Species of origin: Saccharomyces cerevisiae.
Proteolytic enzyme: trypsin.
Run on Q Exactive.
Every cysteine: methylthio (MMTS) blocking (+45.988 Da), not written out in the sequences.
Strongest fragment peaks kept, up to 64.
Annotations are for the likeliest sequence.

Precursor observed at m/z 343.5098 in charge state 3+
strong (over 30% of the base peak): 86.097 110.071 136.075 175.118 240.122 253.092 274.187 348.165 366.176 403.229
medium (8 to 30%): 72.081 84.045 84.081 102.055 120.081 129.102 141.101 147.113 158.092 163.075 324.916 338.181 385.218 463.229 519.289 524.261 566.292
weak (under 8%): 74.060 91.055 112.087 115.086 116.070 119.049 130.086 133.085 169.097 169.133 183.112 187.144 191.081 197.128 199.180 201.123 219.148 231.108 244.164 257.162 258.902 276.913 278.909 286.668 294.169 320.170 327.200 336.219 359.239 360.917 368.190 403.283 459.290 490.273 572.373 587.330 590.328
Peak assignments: 175.118 (y1), 274.187 (y2), 403.229 (y3), 566.292 (y4), 253.092 (b2), 366.176 (b3), 463.229 (b4), 158.092 (y1-NH3), 257.162 (y2-NH3), 385.218 (y3-H2O), 348.165 (b3-H2O), 338.181 (a3), 72.081 (immonium V), 84.045 (immonium E-H2O), 86.097 (immonium L/I), 102.055 (immonium E), 110.071 (immonium H), 112.087 (immonium R-NH3), 136.075 (immonium Y)
Possible peptides:
1) HDLPYEVR | 0.99
Modified residues: none
Elemental formula: C46H69N13O14
Monoisotopic mass: 1027.5087 Da
Matched intensity: 65%
Protein match: Vitamin H transporter (VHT1, P53241)
Organism: Saccharomyces cerevisiae
Neutral mass: 1027.508 Da
Residues the ladder does not order: H1-D2